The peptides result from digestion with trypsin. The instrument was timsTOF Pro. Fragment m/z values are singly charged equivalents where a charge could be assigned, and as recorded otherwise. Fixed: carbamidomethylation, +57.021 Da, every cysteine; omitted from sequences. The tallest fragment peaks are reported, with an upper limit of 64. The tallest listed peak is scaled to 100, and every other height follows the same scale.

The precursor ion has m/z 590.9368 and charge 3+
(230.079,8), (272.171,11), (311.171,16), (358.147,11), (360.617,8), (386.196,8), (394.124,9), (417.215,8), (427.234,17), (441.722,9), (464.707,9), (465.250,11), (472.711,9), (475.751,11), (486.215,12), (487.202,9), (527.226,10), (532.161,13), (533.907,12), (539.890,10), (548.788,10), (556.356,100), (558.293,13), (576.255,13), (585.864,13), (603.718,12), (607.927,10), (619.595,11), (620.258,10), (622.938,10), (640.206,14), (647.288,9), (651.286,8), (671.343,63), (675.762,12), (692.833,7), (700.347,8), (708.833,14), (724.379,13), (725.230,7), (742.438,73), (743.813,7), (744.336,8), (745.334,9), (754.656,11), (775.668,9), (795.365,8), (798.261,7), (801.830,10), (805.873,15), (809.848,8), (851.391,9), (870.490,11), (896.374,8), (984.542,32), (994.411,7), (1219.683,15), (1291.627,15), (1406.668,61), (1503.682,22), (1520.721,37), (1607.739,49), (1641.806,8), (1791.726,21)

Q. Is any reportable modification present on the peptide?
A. The answer is no.

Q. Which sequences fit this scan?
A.
#1 YSNDCFNQWGVKPR (confidence 0.99)

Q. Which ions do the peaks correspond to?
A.
ion	m/z
internal ND	230.08
y2	272.17
y7-NH3++	427.23
y5	556.36
internal FNQW	576.26
b5	640.21
y6	742.44
y13-H2O++	795.37
y7	870.49
y8	984.54
y10	1291.63
y11	1406.67
y12-NH3	1503.68
y12	1520.72
y13	1607.74

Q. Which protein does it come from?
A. Lysosomal Pro-X carboxypeptidase (Prcp, Q7TMR0), residues 388 to 401.

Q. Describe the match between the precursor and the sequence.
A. theoretical_mz=590.9387; error=-3.3 ppm.